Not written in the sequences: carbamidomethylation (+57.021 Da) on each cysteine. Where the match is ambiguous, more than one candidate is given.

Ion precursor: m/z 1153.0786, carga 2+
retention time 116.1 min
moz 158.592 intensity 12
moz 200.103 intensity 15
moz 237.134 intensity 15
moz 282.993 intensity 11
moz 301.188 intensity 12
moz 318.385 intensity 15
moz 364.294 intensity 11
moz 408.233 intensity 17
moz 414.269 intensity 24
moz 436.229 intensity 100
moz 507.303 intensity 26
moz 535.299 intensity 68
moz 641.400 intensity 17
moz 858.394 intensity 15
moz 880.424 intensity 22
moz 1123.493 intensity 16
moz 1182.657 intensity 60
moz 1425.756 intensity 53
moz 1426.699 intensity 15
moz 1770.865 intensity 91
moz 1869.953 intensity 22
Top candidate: AQVHVSEEGGEPEAMLQVLGPK
Assignment confidence: 90%
Alternative assignments: none close
Modifications: none; Monoisotopic mass: 2304.1420 Da; Error: +0.3 ppm; Intensity explained: 88%; Cleavages seen: 8 of 21; Measured neutral mass: 2304.143 Da; Order taken from the database: A1-Q2, V3-H4, S6-E8, G9-E11, P12-L16, Q17-V18, G20-K22
Marked peaks:
m/z 436.23: b4
m/z 1770.87: y17
m/z 535.30: b5
m/z 1182.66: y11
m/z 1425.76: y14
m/z 507.30: a5
m/z 414.27: y4
m/z 880.42: b8
m/z 1869.95: y18
m/z 408.23: a4
m/z 641.40: y6
m/z 1123.49: b11
m/z 200.10: b2
m/z 237.13: internal VH
m/z 301.19: y3

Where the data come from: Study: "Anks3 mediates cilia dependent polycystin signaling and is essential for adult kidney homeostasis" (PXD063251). The sample derives from Mus musculus. Experimental condition: strain: Pkd1 flox/flox; Pax8rtTA; TetOCre; material: primary kidney cell culture; extract: anti-Anks3 immunoprecipitate, 75 kDa gel band. Enzymatic digestion was performed using trypsin. Instrument = Q Exactive Plus.